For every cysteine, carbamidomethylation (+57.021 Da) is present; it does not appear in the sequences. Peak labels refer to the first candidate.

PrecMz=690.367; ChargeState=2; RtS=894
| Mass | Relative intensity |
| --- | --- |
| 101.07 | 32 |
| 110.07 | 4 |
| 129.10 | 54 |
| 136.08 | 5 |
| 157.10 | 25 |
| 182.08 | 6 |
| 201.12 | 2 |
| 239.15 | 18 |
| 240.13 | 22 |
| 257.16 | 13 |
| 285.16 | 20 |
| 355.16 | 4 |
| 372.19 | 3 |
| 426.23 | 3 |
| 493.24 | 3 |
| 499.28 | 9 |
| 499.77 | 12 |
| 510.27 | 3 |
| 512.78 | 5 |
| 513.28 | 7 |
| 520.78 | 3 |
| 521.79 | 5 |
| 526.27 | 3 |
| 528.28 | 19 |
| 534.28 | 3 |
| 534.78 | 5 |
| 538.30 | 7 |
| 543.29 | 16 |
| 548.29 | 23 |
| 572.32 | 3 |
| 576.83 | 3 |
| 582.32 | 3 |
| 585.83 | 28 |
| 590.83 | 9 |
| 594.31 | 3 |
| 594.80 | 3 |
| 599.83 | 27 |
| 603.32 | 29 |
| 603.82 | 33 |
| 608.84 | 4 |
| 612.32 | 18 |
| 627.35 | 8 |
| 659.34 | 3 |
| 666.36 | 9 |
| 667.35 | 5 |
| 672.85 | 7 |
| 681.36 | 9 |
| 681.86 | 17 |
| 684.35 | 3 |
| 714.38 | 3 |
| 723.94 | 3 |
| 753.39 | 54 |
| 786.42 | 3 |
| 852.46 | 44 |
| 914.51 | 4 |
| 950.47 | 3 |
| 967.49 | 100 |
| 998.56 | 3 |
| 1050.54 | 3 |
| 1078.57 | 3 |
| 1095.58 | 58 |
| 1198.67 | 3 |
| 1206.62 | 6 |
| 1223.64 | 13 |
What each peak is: y1 at 182.08, y4 at 538.30, y5 at 666.36, y6 at 753.39, y7 at 852.46, y8 at 967.49, y9 at 1095.58, y9++ at 548.29, y10 at 1223.64, y10++ at 612.32, b2 at 157.10, b3 at 285.16, b5 at 528.28, b6 at 627.35, b7 at 714.38, b9++ at 499.77, b10++ at 543.29, b11 at 1198.67, b11++ at 599.83, y8-NH3 at 950.47, y9-NH3 at 1078.57, y10-NH3 at 1206.62, y10-H2O++ at 603.32, y10-NH3++ at 603.82, b5-H2O at 510.27, b10-H2O++ at 534.28, b10-NH3++ at 534.78, b11-H2O++ at 590.83, a2 at 129.10, a3 at 257.16, parent-H2O++ at 681.36, parent-NH3++ at 681.86, SI internal at 201.12, QKD internal at 372.19, imm. Q at 101.07, imm. Y at 136.08
Putative peptide: GVQKDVSQRSIY
Probability correct: 99%
Modifications: none; Elemental formula: C59H98N18O20; Theoretical neutral mass: 1378.7205 Da; Share of listed intensity explained: 81%; Bond coverage: 10 of 11; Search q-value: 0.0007; From protein: Semenogelin-1 (SEMG1, P04279); Position in protein: 364-375; Cleavage: one end was not made by the enzyme; Residues the ladder does not order: G1-V2

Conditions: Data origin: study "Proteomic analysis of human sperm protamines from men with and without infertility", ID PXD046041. The biological material was derived from Homo sapiens. Sample conditions: material: sperm; extract: acid-extracted protamines, gel bands of protamine 1 and 2. Proteolysis: chymotrypsin. The mass spectrometer used for acquisition was Orbitrap Fusion Lumos.